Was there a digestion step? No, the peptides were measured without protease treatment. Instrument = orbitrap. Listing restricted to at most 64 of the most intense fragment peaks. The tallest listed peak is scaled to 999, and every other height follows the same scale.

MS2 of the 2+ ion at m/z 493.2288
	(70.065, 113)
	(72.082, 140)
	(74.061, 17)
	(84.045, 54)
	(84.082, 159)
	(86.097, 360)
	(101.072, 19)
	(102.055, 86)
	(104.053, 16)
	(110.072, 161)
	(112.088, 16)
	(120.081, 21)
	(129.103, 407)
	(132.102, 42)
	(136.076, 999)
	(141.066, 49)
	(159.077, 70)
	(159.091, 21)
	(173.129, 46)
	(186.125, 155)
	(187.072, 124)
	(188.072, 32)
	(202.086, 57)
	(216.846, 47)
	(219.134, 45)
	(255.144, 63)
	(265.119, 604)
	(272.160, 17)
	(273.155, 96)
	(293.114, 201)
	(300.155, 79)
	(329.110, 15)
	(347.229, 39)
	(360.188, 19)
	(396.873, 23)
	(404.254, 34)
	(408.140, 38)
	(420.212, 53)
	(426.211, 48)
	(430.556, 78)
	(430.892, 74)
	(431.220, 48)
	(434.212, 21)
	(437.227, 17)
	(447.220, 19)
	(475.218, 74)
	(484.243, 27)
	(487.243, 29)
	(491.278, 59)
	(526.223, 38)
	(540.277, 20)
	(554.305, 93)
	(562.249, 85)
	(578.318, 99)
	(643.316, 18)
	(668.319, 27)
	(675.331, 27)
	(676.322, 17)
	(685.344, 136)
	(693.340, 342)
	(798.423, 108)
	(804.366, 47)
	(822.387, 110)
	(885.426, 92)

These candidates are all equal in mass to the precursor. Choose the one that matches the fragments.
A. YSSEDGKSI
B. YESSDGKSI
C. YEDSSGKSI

C fits best. b and y ions matched: 5 for A, 7 for B and 10 for C.

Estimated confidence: 99%
Fragment matches:
84.05,imm E-H2O
84.08,imm K-NH3
86.10,imm L/I
102.06,imm E
132.10,y1
136.08,imm Y
186.13,int(GK)
219.13,y2
265.12,a2
273.16,int(SGK)
293.11,b2
347.23,y3
360.19,int(SSGK)
404.25,y4
408.14,b3
491.28,y5
578.32,y6
675.33,y7-H2O
676.32,y7-NH3
693.34,y7
804.37,y8-H2O
822.39,y8
Further peaks fit a co-eluting peptide: GEIMKGNHV [z=2] - b2 187.07, y2 255.14, b3 300.16, y4 426.21, y5 554.31, y6 685.34